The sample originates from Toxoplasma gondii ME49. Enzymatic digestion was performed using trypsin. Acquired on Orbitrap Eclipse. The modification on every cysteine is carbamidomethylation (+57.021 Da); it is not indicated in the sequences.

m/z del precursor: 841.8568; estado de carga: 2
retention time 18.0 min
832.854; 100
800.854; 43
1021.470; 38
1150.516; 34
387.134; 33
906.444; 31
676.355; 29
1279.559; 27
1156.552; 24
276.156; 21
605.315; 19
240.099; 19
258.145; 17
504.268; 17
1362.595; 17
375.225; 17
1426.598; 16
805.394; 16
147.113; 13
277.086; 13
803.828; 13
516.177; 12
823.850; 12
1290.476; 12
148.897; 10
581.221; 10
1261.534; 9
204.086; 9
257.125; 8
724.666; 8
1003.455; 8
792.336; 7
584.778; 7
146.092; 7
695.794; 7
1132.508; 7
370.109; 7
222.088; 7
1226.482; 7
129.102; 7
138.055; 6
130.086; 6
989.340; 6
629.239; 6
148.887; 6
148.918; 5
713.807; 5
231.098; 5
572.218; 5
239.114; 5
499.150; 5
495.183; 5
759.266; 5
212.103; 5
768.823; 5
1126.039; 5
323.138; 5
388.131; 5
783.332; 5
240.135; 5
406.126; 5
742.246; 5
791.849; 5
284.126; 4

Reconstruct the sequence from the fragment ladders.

Precursor at m/z 841.8568 and 2+, hence neutral mass 1681.699 Da.

y series, reading in from the C-terminus, initial value water plus a proton (19.018):
y1 147.113: +128.095 = K
y2 276.156: +129.043 = E
y3 375.225: +99.069 = V
y4 504.268: +129.043 = E
y5 605.315: +101.047 = T
y6 676.355: +71.040 = A
y7 805.394: +129.039 = E
y8 906.444: +101.050 = T
y9 1021.470: +115.026 = D
y10 1150.516: +129.046 = E
y11 1279.559: +129.043 = E
y12 1426.598: +147.039 = M(+15.99)
Step from the final y ion to the whole peptide (MH+): 256.11 = perhaps Q + Q

Partial sequence: [256.11]M[Oxidation]EEDTEATEVEK.

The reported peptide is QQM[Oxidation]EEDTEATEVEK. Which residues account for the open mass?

256.11: QQ, 256.117 by calculation
Calculated mass 1681.699 Da; observed 1681.699 Da.

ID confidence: 0.99
Marked peaks: 129.102 (y1-H2O), 130.086 (y1-NH3), 147.113 (y1), 231.098 (int TE), 239.114 (b2-H2O), 240.099 (b2-NH3), 257.125 (b2), 258.145 (y2-H2O), 276.156 (y2), 277.086 (int M[Oxidation]E), 375.225 (y3), 387.134 (b3-NH3), 406.126 (int M[Oxidation]EE), 504.268 (y4), 516.177 (b4-NH3), 605.315 (y5), 676.355 (y6), 713.807 (y12²⁺), 759.266 (b6-H2O), 768.823 (y13-H2O²⁺), 805.394 (y7), 832.854 (precursor-H2O²⁺), 906.444 (y8), 1003.455 (y9-H2O), 1021.470 (y9), 1132.508 (y10-H2O), 1150.516 (y10), 1279.559 (y11), 1290.476 (b11-H2O), 1362.595 (y12-CH4SO), 1426.598 (y12)